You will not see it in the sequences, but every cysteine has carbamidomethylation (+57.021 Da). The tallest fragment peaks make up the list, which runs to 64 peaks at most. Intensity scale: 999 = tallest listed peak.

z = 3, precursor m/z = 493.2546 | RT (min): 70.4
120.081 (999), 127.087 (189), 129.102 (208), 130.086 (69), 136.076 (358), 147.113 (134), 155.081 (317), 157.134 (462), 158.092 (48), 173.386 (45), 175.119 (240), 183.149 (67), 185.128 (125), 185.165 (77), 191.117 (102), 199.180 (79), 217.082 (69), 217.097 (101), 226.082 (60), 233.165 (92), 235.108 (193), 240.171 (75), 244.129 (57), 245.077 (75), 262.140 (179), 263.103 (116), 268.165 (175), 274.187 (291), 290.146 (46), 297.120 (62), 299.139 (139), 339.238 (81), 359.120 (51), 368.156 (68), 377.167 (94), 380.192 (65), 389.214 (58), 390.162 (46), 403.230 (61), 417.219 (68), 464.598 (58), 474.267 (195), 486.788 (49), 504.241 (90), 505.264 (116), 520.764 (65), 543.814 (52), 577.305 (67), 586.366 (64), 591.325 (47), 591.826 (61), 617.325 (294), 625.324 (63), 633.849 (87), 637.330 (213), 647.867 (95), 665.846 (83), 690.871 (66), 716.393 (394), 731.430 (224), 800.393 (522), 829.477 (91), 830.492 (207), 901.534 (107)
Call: FDENAAVIIKDDK
Match confidence: moderate
Alternatives: FDENAAVLIKDDK (very weak)
These differ only by I and L, which have the same mass.
Labelled peaks for the leading candidate:
120.081: F immonium
129.102: y1-H2O
130.086: y1-NH3
147.113: y1
235.108: a2
244.129: y2-H2O
262.140: y2
263.103: b2
359.120: DEN internal
377.167: y3
486.788: y9++
505.264: y4
543.814: y10++
665.846: y12++
731.430: y6
830.492: y7
901.534: y8

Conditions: Sample details: organism: human gut microbiota; material: fecal microbes (stool). The enzyme used for digestion was trypsin. The fragmentation method was HCD, and the measurements were made on Orbitrap Fusion.